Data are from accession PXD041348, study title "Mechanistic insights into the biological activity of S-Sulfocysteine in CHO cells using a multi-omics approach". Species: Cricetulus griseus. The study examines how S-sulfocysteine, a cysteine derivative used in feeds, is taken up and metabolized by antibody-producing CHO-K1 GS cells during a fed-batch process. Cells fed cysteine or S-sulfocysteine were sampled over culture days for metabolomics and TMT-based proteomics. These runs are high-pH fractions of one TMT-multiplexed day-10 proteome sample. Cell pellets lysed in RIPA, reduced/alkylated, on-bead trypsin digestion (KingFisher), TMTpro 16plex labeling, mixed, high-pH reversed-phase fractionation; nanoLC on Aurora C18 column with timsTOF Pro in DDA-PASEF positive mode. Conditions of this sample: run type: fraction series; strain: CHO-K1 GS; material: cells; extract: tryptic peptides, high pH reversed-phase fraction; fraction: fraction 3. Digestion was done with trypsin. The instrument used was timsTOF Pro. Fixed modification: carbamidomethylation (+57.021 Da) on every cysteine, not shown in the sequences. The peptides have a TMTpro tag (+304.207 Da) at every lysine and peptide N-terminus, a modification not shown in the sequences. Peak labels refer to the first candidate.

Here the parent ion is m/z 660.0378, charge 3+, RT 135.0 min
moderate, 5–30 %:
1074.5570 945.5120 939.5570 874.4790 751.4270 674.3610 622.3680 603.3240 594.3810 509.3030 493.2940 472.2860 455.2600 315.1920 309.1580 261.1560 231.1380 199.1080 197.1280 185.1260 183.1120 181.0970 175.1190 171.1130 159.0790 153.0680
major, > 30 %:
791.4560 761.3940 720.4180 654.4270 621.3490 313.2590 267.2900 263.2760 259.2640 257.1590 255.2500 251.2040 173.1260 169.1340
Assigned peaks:
171.11  internal VA
175.12  y1
181.10  internal PT-18
185.13  internal AI
199.11  internal PT
257.16  y2-17
455.26  y4-17
472.29  y4
493.29  b2
603.32  y5
621.35  b3
674.36  y6
720.42  b4
761.39  y7
791.46  b5
874.48  y8
945.51  y9
1074.56  y10
Top candidate: STQVAIEALSAMPTVR 0.99
Molecular formula: C79[13C]7H149N21[15N]2O27S; Calculated monoisotopic mass: 1977.0890 Da; Bonds covered: 12 of 15; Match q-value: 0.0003; Neutral mass: 1977.092 Da; Order not fixed by the main ion series: S1-T2, P13-V15